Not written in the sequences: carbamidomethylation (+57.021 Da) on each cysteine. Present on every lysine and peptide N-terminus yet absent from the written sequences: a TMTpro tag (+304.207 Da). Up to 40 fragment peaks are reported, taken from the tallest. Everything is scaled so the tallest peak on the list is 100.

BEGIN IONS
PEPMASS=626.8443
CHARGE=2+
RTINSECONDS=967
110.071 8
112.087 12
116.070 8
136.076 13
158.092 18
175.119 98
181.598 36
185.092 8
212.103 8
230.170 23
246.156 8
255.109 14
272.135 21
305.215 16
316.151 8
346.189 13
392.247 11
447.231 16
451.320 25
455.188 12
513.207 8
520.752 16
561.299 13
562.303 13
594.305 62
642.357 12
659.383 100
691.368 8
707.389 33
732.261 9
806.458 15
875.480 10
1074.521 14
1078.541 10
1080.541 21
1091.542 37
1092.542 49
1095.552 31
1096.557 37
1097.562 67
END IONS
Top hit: SSDLVSANR
Confidence: confident
Next best: none in contention
PTMs: only the fixed ones
Formula: C45[13C]7H90N14[15N]2O19
Theoretical neutral mass: 1251.6744 Da
Bond coverage: 5 of 8
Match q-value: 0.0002
From protein: Antithrombin-III (Serpinc1, P32261)
Protein's organism: Mus musculus
Measured neutral mass: 1251.674 Da
Assignments: 112.09 immonium R-NH3; 158.09 y1-NH3; 175.12 y1; 272.14 y2-NH3; 305.22 tag ion; 316.15 SDL internal; 392.25 b1; 447.23 y4; 594.31 b3; 642.36 y6-NH3; 659.38 y6; 707.39 b4; 806.46 b5; 875.48 b6-H2O

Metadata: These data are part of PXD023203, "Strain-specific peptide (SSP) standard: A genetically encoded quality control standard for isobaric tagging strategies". organism=Mus musculus. Recorded for this sample: material: liver; mixed channels: liver from 8 mouse strains (129S1/SvImJ, A/J, C57BL/6J, CAST/EiJ, NOD/ShiLtJ, NZO/HlLtJ, PWK/PhJ, WSB/EiJ). Enzyme used for proteolysis: trypsin. Precursors were fragmented using HCD; instrument: Orbitrap Eclipse.